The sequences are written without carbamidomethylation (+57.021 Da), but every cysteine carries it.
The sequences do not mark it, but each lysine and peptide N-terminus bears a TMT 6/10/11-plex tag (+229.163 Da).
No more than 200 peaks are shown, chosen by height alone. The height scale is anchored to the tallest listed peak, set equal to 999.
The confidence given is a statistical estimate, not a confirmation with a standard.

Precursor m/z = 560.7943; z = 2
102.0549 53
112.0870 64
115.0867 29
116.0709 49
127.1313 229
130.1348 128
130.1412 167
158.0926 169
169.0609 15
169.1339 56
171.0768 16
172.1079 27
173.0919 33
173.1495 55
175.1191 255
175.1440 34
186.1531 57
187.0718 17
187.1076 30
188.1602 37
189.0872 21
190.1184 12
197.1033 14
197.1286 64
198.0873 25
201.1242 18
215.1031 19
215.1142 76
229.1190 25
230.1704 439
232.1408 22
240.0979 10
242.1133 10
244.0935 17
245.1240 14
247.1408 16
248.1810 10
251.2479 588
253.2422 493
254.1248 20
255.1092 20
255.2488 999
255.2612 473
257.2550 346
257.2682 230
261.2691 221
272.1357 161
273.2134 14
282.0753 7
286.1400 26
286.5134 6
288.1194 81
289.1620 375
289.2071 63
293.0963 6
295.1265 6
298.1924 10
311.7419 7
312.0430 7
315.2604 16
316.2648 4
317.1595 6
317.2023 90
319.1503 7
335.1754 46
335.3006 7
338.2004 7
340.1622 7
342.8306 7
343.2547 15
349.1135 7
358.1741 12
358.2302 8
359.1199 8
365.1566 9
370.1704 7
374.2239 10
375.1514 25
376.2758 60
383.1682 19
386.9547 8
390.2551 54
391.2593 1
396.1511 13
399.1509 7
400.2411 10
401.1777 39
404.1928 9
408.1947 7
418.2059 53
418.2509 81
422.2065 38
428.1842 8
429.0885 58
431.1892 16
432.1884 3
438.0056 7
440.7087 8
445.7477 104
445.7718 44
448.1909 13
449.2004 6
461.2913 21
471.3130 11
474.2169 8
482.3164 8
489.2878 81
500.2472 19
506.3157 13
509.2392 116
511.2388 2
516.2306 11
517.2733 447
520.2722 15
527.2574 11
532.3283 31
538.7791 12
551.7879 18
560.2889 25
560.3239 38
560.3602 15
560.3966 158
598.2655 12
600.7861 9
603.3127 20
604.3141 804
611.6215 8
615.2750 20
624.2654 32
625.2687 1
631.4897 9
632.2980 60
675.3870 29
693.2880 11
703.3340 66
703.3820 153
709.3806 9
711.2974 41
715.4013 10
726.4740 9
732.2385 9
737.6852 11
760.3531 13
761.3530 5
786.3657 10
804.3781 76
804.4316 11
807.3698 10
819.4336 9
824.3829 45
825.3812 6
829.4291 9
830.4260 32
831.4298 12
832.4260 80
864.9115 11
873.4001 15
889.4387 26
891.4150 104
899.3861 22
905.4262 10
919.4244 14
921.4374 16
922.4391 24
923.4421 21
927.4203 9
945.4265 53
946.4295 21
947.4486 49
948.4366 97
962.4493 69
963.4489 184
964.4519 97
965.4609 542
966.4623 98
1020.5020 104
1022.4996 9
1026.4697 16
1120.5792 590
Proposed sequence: STADVEGGR 99%
Modified residues: only the fixed ones; Molecular formula: C42[13C]4H78N13[15N]O18; Calculated monoisotopic mass: 1119.5723 Da; Matched intensity: 42%; Bonds covered: 8 of 8; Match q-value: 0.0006; Organism: Cyprinodon variegatus; Residues whose order the peaks leave open: none
Peak assignments:
102.0549  E immonium
112.0870  R-17 immonium
127.1313  reporter
130.1348  reporter
130.1412  reporter
158.0926  y1-17
175.1191  y1
215.1142  y2-17
230.1704  tag ion
232.1408  y2
244.0935  internal-EGG
272.1357  y3-17
286.1400  internal-ADV
288.1194  internal-TAD
289.1620  y3
289.2071  a1
317.2023  b1
390.2551  a2
391.2593  a2 M+1
400.2411  b2-18
401.1777  y4-17
418.2059  y4
418.2509  b2
461.2913  a3
489.2878  b3
500.2472  y5-17
517.2733  y5
551.7879  precursor-18^2
604.3141  b4
615.2750  y6-17
632.2980  y6
675.3870  a5
703.3340  y7
703.3820  b5
804.3781  y8
804.4316  a6
832.4260  b6
889.4387  b7
1120.5792  precursor

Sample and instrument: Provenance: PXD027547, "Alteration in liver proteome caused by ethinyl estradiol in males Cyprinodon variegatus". The sample analysed here came from Cyprinodon variegatus. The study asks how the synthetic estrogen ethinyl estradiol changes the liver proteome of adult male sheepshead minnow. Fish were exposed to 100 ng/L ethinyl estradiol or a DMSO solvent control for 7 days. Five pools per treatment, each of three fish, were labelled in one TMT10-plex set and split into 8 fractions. Protein cleavage by trypsin. Data were collected on LTQ Orbitrap Elite.